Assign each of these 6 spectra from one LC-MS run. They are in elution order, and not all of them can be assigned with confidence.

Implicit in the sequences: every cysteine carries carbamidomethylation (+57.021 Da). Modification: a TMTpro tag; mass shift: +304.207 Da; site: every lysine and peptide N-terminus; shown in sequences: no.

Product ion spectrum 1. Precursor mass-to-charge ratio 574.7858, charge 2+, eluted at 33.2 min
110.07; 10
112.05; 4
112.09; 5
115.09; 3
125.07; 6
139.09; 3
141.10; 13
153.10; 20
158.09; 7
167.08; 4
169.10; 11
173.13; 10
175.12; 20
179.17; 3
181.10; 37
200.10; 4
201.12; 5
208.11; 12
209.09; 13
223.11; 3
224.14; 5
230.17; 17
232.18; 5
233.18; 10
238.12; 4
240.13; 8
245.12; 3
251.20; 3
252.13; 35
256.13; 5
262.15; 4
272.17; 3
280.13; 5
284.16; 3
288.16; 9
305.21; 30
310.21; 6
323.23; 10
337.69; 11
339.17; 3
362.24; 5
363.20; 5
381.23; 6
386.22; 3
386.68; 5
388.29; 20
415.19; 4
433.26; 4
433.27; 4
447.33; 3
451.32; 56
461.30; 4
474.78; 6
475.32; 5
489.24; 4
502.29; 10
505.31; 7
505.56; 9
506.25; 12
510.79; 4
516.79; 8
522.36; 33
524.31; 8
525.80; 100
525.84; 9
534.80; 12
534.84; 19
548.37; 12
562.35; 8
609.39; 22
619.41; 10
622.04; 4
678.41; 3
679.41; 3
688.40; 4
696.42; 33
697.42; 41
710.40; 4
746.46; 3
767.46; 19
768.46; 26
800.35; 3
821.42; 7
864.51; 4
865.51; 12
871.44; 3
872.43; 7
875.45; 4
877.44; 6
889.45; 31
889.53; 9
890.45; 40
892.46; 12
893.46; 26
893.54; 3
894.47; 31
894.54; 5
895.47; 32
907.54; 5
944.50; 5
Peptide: GLSGS(+79.97)TSR
Assignment confidence: 70%
Not ruled out: GLS(+79.97)GSTSR (15%)
Assignments (first sequence):
y(1) 175.12
y(2) 262.15
y(3) 363.20
b(1) 362.24
b(2) 475.32
b(3) 562.35
y(1)-NH3 158.09
y(2)-NH3 245.12
y(5)-H3PO4 489.24
b(5)-H3PO4 688.40
a(2) 447.33
precursor-H3PO4(2+) 525.80
immonium R-NH3 112.09
intact tag 305.21

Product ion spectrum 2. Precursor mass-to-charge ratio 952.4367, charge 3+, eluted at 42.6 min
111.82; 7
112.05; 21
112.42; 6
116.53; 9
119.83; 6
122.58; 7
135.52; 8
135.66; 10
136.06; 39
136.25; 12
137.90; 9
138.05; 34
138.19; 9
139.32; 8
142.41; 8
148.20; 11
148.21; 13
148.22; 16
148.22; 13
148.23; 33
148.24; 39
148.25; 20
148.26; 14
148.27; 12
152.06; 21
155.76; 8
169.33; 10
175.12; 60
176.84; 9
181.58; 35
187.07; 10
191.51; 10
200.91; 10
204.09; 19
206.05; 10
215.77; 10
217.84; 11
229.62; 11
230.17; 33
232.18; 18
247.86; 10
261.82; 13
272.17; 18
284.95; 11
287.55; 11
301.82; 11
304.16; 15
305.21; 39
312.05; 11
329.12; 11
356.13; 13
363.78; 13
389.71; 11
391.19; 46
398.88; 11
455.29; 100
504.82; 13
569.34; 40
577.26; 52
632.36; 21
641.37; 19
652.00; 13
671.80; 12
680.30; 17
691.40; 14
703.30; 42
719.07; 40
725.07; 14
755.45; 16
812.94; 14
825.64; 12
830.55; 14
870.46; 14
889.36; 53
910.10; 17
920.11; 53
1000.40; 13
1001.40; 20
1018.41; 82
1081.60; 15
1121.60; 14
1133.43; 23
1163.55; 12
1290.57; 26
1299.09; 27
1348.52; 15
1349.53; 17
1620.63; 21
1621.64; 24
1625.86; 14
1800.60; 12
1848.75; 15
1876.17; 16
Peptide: KGDVEGSQSQDEGEGS(+79.97)GESER
Assignment confidence: 99%
Not ruled out: -
Assignments:
y(1) 175.12
y(2) 304.16
y(3) 391.19
y(5) 577.26
b(3)(2+) 455.29
b(4)(2+) 504.82
b(5)(2+) 569.34
b(7)(2+) 641.37
b(10)(2+) 812.94
b(11)(2+) 870.46
y(7)-H3PO4 703.30
y(9)-H3PO4 889.36
y(10)-H3PO4 1018.41
y(11)-H3PO4 1133.43
y(13)-H3PO4 1348.52
y(16)-H3PO4 1620.63
y(18)-H3PO4 1848.75
b(7)-H2O(2+) 632.36
intact tag 305.21
y(13)-H3PO4+i 1349.53
y(16)-H3PO4+i 1621.64

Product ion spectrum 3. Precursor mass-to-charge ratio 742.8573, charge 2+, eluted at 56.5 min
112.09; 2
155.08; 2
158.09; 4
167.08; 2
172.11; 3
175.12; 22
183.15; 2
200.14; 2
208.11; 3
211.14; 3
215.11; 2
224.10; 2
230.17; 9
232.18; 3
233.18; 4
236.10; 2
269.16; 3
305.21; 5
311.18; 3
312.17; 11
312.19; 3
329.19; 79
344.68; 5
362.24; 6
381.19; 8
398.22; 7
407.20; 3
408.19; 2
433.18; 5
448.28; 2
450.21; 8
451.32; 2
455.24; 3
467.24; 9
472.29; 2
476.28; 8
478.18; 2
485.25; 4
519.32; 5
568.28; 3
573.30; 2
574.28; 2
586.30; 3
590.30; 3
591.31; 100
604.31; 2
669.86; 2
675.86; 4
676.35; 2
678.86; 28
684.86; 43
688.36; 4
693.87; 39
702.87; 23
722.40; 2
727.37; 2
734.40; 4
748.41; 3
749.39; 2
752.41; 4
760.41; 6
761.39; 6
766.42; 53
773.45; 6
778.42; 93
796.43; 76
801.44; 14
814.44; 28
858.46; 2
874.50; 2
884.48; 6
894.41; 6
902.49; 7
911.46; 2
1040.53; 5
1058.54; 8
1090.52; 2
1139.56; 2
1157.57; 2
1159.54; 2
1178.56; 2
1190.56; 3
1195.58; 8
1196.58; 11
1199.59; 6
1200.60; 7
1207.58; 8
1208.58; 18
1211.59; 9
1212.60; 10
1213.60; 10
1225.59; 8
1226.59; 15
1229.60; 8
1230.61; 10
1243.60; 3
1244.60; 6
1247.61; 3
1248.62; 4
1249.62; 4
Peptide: GNDPLTSS(+79.97)PGR
Assignment confidence: 98%
Not ruled out: -
Assignments:
y(1) 175.12
y(3) 329.19
y(8) 894.41
b(1) 362.24
b(2) 476.28
b(3) 591.31
b(4) 688.36
b(5) 801.44
b(6) 902.49
y(1)-NH3 158.09
y(2)-NH3 215.11
y(3)-H2O 311.18
y(3)-NH3 312.17
y(4)-H3PO4 398.22
y(4)-H2O 478.18
y(5)-H3PO4 485.25
y(6)-H3PO4 586.30
y(8)-H3PO4 796.43
y(9)-H3PO4 911.46
b(3)-H2O 573.30
b(3)-NH3 574.28
b(6)-H2O 884.48
b(8)-H3PO4 1058.54
a(2) 448.28
a(5) 773.45
a(6) 874.50
precursor-H3PO4(2+) 693.87
internal-PG 155.08
internal-PL-CO 183.15
internal-PL 211.14
internal-PLT 312.19
immonium R-NH3 112.09
intact tag 305.21

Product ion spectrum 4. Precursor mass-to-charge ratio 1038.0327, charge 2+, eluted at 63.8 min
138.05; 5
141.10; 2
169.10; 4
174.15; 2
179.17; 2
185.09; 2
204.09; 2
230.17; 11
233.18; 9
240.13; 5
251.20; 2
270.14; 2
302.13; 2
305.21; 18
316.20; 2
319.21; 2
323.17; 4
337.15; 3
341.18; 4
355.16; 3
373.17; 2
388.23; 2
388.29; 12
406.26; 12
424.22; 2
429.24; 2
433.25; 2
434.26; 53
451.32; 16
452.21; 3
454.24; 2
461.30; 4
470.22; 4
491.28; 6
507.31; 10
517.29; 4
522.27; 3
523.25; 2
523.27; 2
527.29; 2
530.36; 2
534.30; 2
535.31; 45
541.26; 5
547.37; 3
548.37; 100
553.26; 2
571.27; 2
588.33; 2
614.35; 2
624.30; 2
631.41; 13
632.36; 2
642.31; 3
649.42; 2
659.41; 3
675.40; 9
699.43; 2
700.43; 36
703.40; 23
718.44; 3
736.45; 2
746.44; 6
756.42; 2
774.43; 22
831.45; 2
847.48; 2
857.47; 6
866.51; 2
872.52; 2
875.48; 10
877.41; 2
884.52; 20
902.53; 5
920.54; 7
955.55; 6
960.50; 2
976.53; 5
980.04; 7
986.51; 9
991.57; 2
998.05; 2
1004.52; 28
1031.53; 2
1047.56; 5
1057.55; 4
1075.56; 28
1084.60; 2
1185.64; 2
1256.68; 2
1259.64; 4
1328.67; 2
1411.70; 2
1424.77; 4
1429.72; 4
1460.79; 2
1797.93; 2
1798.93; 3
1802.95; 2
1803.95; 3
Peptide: ETPAATEAPS(+79.97)STPK
Assignment confidence: 60%
Not ruled out: ETPAATEAPSS(+79.97)TPK (20%); ETPAATEAPSST(+79.97)PK (15%)
Assignments (first sequence):
y(1) 451.32
y(2) 548.37
y(3) 649.42
y(4) 736.45
b(1) 434.26
b(2) 535.31
b(3) 632.36
b(4) 703.40
b(5) 774.43
b(6) 875.48
b(7) 1004.52
b(8) 1075.56
y(2)-H2O 530.36
y(3)-H2O 631.41
y(4)-H2O 718.44
y(6)-H3PO4 902.53
y(9)-H2O(2+) 642.31
b(2)-H2O 517.29
b(3)-H2O 614.35
b(5)-H2O 756.42
b(6)-H2O 857.47
b(7)-H2O 986.51
b(8)-H2O 1057.55
b(11)-H3PO4 1328.67
b(12)-H3PO4 1429.72
a(1) 406.26
a(2) 507.31
a(4) 675.40
a(5) 746.44
a(6) 847.48
a(7) 976.53
a(8) 1047.56
internal-PA-CO 141.10
internal-PA 169.10
internal-PAA 240.13
internal-TPA 270.14
internal-ATE 302.13
internal-TPAA 341.18
internal-AATE 373.17
internal-PAATE 470.22
internal-PAATEA 541.26
intact tag 305.21

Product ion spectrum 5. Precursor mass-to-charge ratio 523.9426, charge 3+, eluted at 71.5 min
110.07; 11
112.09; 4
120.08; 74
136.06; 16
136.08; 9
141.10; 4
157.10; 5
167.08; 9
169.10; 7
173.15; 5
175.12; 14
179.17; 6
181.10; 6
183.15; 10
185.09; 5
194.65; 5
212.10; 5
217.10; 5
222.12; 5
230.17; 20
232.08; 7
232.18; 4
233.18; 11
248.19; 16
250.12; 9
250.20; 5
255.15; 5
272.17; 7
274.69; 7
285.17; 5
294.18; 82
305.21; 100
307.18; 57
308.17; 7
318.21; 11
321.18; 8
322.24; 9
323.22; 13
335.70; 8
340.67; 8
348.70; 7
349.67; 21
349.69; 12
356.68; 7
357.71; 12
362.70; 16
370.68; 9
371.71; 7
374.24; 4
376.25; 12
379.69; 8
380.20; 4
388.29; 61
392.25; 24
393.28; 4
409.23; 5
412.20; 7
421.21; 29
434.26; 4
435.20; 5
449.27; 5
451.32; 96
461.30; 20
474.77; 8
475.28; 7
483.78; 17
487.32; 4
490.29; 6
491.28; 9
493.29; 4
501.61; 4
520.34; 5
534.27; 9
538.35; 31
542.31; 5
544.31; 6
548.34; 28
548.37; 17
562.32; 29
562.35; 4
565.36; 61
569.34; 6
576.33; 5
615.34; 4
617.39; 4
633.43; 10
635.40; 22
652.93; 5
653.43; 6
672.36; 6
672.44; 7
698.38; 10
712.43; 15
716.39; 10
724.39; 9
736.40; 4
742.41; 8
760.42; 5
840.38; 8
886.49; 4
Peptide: STS(+79.97)PTFNK
Assignment confidence: 95%
Not ruled out: -
Assignments:
y(1) 451.32
y(2) 565.36
y(3) 712.43
b(1) 392.25
b(2) 493.29
y(2)-NH3 548.34
b(2)-H2O 475.28
b(3)-H3PO4 562.32
b(5)-H3PO4 760.42
b(5)-H2O 840.38
immonium F 120.08
intact tag 305.21

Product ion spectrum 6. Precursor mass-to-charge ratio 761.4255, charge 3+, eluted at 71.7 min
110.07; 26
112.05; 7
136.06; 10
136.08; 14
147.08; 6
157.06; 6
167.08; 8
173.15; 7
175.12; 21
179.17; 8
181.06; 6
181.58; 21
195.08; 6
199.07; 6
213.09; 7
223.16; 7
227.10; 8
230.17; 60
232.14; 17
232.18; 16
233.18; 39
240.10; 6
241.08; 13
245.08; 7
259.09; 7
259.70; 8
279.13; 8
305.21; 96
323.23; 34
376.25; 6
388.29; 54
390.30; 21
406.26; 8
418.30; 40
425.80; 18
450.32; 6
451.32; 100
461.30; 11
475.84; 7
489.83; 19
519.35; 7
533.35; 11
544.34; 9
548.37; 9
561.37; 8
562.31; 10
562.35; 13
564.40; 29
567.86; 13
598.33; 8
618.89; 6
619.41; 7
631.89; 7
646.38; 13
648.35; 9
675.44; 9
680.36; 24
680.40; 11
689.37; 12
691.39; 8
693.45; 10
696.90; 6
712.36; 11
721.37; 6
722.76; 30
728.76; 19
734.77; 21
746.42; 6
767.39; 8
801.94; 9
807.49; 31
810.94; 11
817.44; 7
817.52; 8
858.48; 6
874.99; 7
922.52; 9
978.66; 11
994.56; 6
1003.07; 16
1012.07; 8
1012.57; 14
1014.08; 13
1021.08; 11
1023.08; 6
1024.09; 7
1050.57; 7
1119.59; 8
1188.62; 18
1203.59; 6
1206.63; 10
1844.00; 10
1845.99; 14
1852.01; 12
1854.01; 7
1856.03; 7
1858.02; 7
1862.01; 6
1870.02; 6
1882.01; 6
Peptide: IKQSS(+79.97)QDNELK
Assignment confidence: 98%
Not ruled out: -
Assignments:
y(1) 451.32
y(2) 564.40
y(3) 693.45
y(4) 807.49
y(5) 922.52
y(6) 1050.57
b(1) 418.30
b(2)(2+) 425.80
b(3) 978.66
b(3)(2+) 489.83
b(4)(2+) 533.35
y(3)-H2O 675.44
y(7)-H3PO4 1119.59
y(8)-H3PO4 1206.63
b(5)-H3PO4(2+) 567.86
b(6)-H3PO4(2+) 631.89
b(8)-H3PO4(2+) 746.42
b(9)-H3PO4(2+) 810.94
a(1) 390.30
precursor-H3PO4(3+) 728.76
intact tag 305.21

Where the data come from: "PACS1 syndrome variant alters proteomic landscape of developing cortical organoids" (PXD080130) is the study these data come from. The sample derives from Homo sapiens. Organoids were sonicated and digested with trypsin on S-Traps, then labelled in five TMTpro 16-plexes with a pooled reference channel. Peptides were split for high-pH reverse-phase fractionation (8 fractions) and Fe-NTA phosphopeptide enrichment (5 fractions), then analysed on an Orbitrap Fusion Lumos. Sample conditions: material: cortical organoids. The protease here was trypsin. Data were collected with HCD fragmentation on Orbitrap Fusion Lumos.